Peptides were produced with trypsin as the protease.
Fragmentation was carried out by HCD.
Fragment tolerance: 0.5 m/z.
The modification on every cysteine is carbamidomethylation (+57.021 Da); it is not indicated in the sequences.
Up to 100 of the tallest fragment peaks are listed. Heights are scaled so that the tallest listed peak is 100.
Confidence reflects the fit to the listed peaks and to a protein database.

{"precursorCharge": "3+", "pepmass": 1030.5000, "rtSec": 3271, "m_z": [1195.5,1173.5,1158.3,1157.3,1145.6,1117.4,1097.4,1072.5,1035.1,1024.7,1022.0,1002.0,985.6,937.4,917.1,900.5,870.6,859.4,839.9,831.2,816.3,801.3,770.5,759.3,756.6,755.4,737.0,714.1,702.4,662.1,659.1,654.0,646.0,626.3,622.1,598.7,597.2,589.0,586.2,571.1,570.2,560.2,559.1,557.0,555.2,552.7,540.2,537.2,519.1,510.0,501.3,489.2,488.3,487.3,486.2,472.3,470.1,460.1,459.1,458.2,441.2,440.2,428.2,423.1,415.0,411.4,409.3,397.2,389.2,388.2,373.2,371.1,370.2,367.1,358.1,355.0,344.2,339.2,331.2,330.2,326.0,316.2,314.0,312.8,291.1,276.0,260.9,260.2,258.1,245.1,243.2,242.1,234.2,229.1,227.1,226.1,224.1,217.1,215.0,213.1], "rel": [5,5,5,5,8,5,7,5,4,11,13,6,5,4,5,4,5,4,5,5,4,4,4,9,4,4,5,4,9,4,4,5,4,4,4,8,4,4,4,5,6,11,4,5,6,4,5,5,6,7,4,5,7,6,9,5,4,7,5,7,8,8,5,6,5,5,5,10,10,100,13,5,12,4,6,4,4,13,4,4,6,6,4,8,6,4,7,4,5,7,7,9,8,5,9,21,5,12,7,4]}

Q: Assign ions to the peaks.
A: 234.2 = y2, 291.1 = y3, 388.2 = y4, 501.3 = y5, 759.3 = y7, 1173.5 = y11, 245.1 = b2, 373.2 = b3, 486.2 = b4, 702.4 = b6, 370.2 = y4-H2O, 217.1 = a2 or y2-NH3, 1024.7 = precursor-H2O+++, 389.2 = y4 13C

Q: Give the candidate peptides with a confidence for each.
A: FPQLTDVSFQSQNHTWDTVVEEIPGSK (almost certain, 99%)

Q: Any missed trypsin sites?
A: No.